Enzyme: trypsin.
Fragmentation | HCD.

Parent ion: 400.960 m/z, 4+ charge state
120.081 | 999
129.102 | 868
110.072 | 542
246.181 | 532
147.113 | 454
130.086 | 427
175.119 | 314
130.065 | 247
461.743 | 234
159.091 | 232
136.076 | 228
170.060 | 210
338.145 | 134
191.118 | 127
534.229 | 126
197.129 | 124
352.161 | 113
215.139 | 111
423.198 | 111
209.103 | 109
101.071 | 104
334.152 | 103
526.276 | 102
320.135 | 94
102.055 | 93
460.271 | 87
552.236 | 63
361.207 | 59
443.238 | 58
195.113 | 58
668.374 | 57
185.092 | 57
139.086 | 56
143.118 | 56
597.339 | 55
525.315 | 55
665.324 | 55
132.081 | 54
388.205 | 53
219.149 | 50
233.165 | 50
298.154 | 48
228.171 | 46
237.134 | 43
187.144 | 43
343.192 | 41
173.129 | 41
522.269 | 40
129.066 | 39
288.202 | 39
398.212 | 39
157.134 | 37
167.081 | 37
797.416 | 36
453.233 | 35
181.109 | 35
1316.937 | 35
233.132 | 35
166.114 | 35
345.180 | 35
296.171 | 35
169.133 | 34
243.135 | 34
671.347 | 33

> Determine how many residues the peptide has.
The peptide is 13 residues long.

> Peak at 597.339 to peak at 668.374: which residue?
A residue mass of 71.037, that of alanine (A), matches the observed gap of 71.035.

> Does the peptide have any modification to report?
Yes. The peptide carries the following: oxidation on M5.

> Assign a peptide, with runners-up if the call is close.
KWQTM(+15.99)IEAHVDVK
Certainty: 0.98

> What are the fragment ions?
101.071  Imm-Q
102.055  Imm-E
110.072  Imm-H
129.102  y1-H2O
130.086  y1-NH3
147.113  y1
159.091  Imm-W
181.109  y3²⁺
228.171  y2-H2O
246.181  y2
298.154  b2-NH3
320.135  int. EAH-H2O
338.145  int. EAH
343.192  y3-H2O
352.161  int. HVD
361.207  y3
423.198  int. AHVD
443.238  b3
460.271  y4
526.276  b4-H2O
597.339  y5
668.374  y6
797.416  y7

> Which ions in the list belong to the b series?
b3.

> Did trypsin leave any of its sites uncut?
1 missed, following K1.

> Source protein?
Small ribosomal subunit protein eS1 (RPS3A, P61247), residues 116 to 128.

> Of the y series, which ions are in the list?
y1, y2, y3, y4, y5, y6 and y7.